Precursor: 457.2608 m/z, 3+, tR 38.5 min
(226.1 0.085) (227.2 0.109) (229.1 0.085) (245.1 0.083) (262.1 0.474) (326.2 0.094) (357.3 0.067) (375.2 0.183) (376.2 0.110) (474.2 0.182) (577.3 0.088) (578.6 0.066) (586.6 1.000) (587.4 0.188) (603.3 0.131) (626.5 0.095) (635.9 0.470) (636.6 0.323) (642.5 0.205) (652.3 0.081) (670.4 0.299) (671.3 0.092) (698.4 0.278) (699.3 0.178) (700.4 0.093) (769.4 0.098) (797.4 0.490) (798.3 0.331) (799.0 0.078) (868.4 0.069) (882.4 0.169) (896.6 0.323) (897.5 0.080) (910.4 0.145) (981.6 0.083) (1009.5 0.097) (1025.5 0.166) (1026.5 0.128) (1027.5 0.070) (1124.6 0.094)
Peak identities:
mz,ion
262.1,y2 +DK
375.2,y3 +L
474.2,y4 +V
603.3,y5 +E
586.6,y10(2+)
635.9,y11(2+) +V
670.4,b6
896.6,b8 +PE
245.1,y2-17
357.3,y3-18
769.4,y7-18
577.3,y10-18(2+)
671.3,b6 13C
897.5,b8 13C
Suggested sequence: VVIRDSPEVLDK [very high, 99%]
PTMs: none; Mass error: -0.5 ppm; Explained intensity: 48%; Neutral mass: 1368.761 Da; Order not shown by the fragments: I3-S6, D11-K12

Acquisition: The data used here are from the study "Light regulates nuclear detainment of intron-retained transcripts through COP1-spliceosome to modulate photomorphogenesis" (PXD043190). Sample: Arabidopsis thaliana. Sample details: genotype: DCS5 overexpression (YFP tag); treatment: immunoprecipitation bait DCS5 (YFP tag). Protein cleavage by trypsin. MS2 spectra: HCD, acquired on Orbitrap Fusion. MS2 resolution: low (0.5 m/z tolerance).